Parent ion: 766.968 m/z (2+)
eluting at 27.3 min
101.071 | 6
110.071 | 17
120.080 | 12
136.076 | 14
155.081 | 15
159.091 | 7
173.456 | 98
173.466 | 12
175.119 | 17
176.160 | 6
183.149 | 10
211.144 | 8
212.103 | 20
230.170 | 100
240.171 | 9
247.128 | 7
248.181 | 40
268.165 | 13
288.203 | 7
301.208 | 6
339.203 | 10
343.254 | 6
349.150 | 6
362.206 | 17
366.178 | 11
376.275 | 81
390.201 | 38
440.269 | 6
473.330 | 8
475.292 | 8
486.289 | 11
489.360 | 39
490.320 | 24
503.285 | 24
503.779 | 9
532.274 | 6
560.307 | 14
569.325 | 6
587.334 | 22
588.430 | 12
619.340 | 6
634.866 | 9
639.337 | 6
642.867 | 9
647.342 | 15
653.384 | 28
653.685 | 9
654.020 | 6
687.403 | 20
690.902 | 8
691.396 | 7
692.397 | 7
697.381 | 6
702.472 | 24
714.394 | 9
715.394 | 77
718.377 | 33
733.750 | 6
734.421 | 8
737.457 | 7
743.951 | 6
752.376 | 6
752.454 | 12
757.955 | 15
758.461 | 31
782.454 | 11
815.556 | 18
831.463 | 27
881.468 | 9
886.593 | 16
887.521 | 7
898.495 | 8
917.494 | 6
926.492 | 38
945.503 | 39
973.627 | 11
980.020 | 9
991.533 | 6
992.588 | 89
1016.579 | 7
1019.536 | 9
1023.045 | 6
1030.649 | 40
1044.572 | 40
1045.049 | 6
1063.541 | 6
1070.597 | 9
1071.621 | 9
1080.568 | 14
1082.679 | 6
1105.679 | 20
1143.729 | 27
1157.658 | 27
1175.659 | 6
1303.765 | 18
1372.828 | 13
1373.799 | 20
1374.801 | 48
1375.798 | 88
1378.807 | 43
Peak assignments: y1 376.275, y2 489.360, y3 588.430, y4 702.472, y5 815.556, y6 886.593, y7 973.627, y8 1030.649, y9 1143.729, b1 390.201, b2 503.285, b3 560.307, b4 647.342, b5 718.377, b6 831.463, b7 945.503, b8 1044.572, b9 1157.658, a1 362.206, a2 475.292, a4 619.340, a8 1016.579, parent-18^2 757.955, intact tag 230.170
Peptide call: [TMT6plex]-C[Carbamidomethyl]LGSALNVIK[TMT6plex]
Certainty: 0.99
Modified residues: a TMT 6/10/11-plex tag on the N-terminus, carbamidomethylation on C1 and a TMT 6/10/11-plex tag on K10 | Molecular formula: C62[13C]8H123N15[15N]2O18S | Explained intensity: 36% | Bond coverage: 9 of 9 | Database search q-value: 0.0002 | Protein: Synergin gamma (SYNRG, Q9UMZ2) | Organism: Homo sapiens | Neutral mass: 1531.921 Da | Residues whose order the peaks leave open: none

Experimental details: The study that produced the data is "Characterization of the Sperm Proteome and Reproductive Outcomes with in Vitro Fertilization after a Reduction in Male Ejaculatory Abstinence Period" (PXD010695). The sample is from Homo sapiens. The protease used was trypsin. Peptides were fragmented with HCD and the spectra were recorded on Orbitrap Fusion.